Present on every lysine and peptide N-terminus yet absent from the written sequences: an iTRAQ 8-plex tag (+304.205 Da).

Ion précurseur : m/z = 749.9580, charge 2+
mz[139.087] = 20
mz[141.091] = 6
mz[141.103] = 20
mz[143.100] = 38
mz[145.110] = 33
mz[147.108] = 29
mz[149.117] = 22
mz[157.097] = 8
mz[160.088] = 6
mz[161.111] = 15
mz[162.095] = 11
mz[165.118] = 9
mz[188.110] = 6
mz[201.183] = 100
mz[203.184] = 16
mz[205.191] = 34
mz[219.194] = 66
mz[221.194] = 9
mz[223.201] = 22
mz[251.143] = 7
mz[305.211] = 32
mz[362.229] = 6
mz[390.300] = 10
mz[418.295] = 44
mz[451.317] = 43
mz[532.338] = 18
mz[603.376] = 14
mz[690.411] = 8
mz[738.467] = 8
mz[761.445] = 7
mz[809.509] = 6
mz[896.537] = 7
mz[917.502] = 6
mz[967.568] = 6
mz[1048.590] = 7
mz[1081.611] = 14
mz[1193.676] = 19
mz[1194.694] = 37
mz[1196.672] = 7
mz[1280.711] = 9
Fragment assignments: 451.32: y1, 738.47: y4, 809.51: y5, 896.54: y6, 967.57: y7, 1081.61: y8, 418.30: b1, 532.34: b2, 603.38: b3, 690.41: b4, 761.45: b5, 1048.59: b8, 917.50: b7-H2O, 390.30: a1, 305.21: whole tag
Hits:
* INASASSLK | 0.99
Chemical formula: C51[13C]14H115N17[15N]2O20
Theoretical neutral mass: 1497.8976 Da
Error: +2.6 ppm
Organism: Acanthochromis polyacanthus

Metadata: The sample under study is from Acanthochromis polyacanthus. The sample: material: whole brain; time: juvenile, 5 weeks old; extract: protein, tryptic peptides, SCX fractionated; mixed channels: control and elevated CO2 (short-term, long-term, inter-generational) for sensitive and tolerant parental phenotypes. Digest: trypsin. The spectra were recorded on Q Exactive HF.